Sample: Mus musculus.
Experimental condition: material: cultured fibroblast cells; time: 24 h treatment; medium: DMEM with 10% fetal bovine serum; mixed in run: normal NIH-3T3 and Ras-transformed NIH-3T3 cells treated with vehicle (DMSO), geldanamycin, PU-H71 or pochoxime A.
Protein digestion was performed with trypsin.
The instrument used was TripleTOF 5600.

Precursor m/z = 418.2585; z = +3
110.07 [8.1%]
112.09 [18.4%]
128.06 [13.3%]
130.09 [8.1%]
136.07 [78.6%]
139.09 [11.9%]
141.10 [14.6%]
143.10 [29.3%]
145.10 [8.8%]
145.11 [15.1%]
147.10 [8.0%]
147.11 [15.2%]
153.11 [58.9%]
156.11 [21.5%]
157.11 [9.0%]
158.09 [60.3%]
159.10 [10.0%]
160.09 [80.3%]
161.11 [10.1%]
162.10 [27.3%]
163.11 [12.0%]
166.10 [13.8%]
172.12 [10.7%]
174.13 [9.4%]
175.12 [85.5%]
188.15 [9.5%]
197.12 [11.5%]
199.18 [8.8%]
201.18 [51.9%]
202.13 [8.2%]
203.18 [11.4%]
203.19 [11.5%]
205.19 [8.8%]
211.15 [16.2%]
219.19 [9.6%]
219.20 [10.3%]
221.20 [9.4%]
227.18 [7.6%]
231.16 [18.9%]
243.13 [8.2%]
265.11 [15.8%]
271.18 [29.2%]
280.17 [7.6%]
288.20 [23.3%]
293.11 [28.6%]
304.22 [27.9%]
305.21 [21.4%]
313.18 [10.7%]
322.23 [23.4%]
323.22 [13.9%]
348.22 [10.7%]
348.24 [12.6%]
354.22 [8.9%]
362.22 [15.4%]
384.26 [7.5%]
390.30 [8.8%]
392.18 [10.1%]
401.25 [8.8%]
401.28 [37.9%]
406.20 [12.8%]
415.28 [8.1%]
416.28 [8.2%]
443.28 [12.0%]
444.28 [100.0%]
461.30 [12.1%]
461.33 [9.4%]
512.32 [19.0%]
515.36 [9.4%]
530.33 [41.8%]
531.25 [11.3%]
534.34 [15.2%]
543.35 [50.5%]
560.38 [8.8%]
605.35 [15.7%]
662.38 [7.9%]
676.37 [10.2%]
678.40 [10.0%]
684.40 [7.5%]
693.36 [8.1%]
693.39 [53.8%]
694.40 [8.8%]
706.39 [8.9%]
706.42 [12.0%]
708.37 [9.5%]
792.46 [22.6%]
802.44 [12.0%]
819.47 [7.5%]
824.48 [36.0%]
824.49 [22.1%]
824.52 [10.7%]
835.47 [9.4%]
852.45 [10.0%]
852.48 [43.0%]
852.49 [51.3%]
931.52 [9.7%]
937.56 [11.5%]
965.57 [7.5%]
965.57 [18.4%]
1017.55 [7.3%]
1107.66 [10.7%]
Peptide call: (+304.21)-RVYEILR
Conf.: 0.99
Not ruled out: none
Error: -5.5 ppm
Cleavages seen: 6 of 6
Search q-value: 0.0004
From protein: Histone acetyltransferase type B catalytic subunit (Hat1, Q8BY71)
Species: Mus musculus
Order taken from the database: none
Assigned peaks:
immonium R-NH3	112.09
immonium Y	136.07
y1-H2O	157.11
y1	175.12
y2-NH3	271.18
y2	288.20
b3(2+)	362.22
y3-NH3	384.26
int(VYE)	392.18
y3	401.28
y4-H2O	512.32
y4	530.33
b2-NH3	543.35
b2	560.38
y5-NH3	676.37
y5	693.39
b3-NH3	706.42
y6	792.46
a4	824.49
b4-NH3	835.47
b4	852.49
b5	965.57